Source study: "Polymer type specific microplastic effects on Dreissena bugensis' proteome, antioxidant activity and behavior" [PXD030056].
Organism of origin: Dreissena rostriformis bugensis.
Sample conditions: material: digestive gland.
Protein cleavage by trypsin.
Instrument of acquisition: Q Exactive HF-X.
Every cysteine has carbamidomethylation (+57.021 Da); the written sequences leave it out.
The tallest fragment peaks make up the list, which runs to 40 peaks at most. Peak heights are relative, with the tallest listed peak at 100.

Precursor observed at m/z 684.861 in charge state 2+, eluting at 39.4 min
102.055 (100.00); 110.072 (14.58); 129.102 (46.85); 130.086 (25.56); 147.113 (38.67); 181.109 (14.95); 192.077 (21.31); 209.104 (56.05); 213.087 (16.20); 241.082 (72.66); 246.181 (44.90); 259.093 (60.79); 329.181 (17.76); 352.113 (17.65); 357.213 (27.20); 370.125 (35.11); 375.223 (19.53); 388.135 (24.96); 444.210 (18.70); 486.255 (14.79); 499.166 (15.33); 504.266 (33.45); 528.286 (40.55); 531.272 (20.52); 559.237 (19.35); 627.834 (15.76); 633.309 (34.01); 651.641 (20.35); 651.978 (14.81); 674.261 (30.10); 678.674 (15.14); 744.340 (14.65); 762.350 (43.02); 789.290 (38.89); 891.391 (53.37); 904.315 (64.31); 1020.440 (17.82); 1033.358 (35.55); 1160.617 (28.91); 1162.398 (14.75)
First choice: AHPSQDLVVTSSK
Est. probability: 0.60
Close rivals: another sequence or form - 0.40
Assigned peaks:
- b2, 209.10
- y1-H2O, 129.10
- y1, 147.11
- y5-NH3, 504.27
- y11, 1160.62
- y1-NH3, 130.09
- a2, 181.11
- immonium H, 110.07